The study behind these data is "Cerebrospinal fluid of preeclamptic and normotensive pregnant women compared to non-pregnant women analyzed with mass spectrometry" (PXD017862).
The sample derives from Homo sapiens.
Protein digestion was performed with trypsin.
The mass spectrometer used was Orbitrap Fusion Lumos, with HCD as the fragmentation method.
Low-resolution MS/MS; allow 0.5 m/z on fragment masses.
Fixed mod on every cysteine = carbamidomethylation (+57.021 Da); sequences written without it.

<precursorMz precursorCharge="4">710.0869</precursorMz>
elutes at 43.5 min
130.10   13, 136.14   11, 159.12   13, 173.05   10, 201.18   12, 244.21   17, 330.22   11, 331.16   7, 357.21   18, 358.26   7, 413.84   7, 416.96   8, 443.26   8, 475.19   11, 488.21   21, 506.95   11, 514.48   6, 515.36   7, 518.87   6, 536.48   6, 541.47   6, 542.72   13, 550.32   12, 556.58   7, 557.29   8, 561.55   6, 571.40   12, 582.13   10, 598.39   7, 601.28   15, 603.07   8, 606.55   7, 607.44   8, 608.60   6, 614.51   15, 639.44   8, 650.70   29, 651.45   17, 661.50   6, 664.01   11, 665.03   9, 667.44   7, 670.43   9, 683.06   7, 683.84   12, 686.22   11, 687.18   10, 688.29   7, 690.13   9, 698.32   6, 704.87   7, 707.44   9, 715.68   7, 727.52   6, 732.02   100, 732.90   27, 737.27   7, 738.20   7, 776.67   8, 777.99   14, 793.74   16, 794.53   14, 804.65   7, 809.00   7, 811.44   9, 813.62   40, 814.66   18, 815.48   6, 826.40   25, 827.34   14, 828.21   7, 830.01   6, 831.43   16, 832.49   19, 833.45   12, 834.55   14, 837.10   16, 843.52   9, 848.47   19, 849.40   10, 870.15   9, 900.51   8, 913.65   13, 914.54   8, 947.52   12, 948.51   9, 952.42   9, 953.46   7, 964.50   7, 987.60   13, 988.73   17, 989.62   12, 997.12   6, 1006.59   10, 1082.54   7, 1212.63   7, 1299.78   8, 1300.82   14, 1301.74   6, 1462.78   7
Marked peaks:
136.14: imm(Y)
159.12: imm(W)
357.21: b3
413.84: b7²⁺
506.95: b8²⁺
542.72: y14³⁺
550.32: b9²⁺
601.28: b5
698.32: b6
732.02: y13²⁺
813.62: y14²⁺
826.40: b7
827.34: b7 13C
831.43: y7-NH3
848.47: y7
849.40: y7 13C
870.15: y15²⁺
913.65: y16²⁺
947.52: y8
948.51: y8 13C
1006.59: y17²⁺
1082.54: b9-NH3
1212.63: b10
1462.78: y13
Interpretation: ERADEPQWSLYPSDSQ(+0.98)VSEEVKTR - 0.70 / none of these - 0.30
Neutral mass: 2836.318 Da